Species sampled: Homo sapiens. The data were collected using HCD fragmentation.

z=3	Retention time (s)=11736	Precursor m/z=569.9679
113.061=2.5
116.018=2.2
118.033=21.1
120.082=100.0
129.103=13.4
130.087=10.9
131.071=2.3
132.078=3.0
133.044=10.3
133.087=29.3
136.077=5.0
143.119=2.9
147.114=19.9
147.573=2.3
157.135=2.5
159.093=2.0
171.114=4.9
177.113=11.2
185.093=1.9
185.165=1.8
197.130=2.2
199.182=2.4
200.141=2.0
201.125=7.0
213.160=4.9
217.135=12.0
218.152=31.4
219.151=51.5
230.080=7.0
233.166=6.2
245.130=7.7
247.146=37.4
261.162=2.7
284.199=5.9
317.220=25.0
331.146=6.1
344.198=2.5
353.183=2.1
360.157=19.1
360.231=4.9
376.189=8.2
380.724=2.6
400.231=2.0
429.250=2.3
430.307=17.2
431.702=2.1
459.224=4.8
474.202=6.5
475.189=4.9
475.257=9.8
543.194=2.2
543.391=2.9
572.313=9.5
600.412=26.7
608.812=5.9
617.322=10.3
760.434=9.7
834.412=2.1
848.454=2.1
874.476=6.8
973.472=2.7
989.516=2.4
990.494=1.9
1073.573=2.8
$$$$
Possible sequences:
#1 VFLDPFDNC[+57.0215]GLIVAK (99%)
Intensity explained: 79% | Cleavages seen: 13 of 14 | Protein's organism: Homo sapiens | Residues the ladder does not order: V1-F2
Matched peaks:
147.114 → y1
218.152 → y2
317.220 → y3
430.307 → y4
543.391 → y5
600.412 → y6
380.724 → y7^2+
989.516 → y9
617.322 → y11^2+
247.146 → b2
360.231 → b3
475.257 → b4
572.313 → b5
834.412 → b7
129.103 → y1-H2O
130.087 → y1-NH3
200.141 → y2-H2O
201.125 → y2-NH3
608.812 → y11-NH3^2+
219.151 → a2
143.119 → internal GL-CO
171.114 → internal GL
185.165 → internal IV-CO
213.160 → internal IV
217.135 → internal PF-CO
230.080 → internal DN
233.166 → internal FL-CO
245.130 → internal PF
261.162 → internal FL
284.199 → internal GLI
331.146 → internal C[+57.0215]GL
360.157 → internal DPF
376.189 → internal FLD
474.202 → internal PFDN
475.189 → internal DPFD
120.082 → imm(F)
133.044 → imm(C(cam))